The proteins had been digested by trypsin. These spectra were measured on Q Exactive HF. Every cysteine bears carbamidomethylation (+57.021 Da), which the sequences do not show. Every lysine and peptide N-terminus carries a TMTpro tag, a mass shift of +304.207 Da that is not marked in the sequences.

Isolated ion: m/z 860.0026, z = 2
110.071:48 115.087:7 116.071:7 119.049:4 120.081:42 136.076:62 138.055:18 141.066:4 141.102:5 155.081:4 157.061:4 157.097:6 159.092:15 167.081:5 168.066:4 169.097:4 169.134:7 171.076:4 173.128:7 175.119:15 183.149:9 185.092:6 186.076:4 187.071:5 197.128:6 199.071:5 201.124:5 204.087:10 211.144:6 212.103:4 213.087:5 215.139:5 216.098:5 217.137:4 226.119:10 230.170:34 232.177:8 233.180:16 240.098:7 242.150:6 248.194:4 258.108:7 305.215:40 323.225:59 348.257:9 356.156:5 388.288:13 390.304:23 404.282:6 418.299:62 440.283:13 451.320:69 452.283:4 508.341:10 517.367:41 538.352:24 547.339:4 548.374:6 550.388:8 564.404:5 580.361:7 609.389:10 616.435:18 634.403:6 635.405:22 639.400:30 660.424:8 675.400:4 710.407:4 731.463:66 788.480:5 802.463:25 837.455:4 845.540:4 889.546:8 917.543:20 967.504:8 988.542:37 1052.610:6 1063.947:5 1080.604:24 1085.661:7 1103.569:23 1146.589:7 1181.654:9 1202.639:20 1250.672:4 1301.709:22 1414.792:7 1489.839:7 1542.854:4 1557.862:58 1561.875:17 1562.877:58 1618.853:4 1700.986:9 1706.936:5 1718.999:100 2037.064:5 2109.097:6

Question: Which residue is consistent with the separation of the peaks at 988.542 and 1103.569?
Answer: The spacing comes out at 115.027. That corresponds to aspartate (D), residue mass 115.027.

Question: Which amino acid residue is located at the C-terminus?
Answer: K, that is, lysine.

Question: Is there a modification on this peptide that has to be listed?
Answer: No modification to report.

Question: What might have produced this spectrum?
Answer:
1. IVVDWYTSK, probability 99%

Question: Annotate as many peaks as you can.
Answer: 1718.999 = p, 451.320 = y1, 731.463 = b4, 418.299 = b1, 136.076 = imm(Y), 517.367 = b2, 305.215 = whole tag, 988.542 = y5, 639.400 = y3, 802.463 = y4, 538.352 = y2, 1080.604 = b6, 390.304 = a1, 1103.569 = y6, 1301.709 = y8, 917.543 = b5, 1202.639 = y7, 616.435 = b3, 159.092 = imm(W), 1181.654 = b7, 889.546 = a5, 1052.610 = a6, 1250.672 = b8-18

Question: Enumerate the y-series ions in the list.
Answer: y1, y2, y3, y4, y5, y6, y7 and y8.